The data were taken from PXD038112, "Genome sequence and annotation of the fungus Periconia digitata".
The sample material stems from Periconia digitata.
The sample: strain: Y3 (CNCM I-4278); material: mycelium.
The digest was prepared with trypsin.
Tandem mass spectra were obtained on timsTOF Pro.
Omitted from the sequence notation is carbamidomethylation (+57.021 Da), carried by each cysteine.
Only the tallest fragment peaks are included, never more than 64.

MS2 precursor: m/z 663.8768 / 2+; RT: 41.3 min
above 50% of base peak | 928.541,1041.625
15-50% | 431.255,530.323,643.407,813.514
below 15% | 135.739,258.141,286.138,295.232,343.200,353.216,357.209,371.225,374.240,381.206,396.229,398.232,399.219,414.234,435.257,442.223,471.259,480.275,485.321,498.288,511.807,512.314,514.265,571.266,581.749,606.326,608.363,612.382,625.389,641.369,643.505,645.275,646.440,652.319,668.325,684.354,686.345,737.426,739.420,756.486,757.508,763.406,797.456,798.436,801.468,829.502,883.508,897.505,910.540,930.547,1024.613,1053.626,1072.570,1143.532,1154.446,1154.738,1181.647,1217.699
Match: [Carbamyl]-EILDGLLVGNLK
Est. probability: 0.90
PTMs: carbamylation on the N-terminus
Elemental formula: C59H103N15O19
Mass error: -12.4 ppm
Explained intensity: 73%
Bonds covered: 8 of 11
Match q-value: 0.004
Order taken from the database: E1-I2, N10-K12
Annotation: 928.54 = y9, 1041.63 = y10, 813.51 = y8, 643.41 = y6, 431.26 = y4, 530.32 = y5, 286.14 = b2, 399.22 = b3, 797.46 = b7, 371.23 = a3, 258.14 = a2, 684.35 = b6, 756.49 = y7, 512.31 = y10-H2O++, 571.27 = b5, 357.21 = y3-NH3, 381.21 = b3-H2O, 414.23 = y4-NH3, 910.54 = y9-H2O, 1024.61 = y10-NH3, 374.24 = y3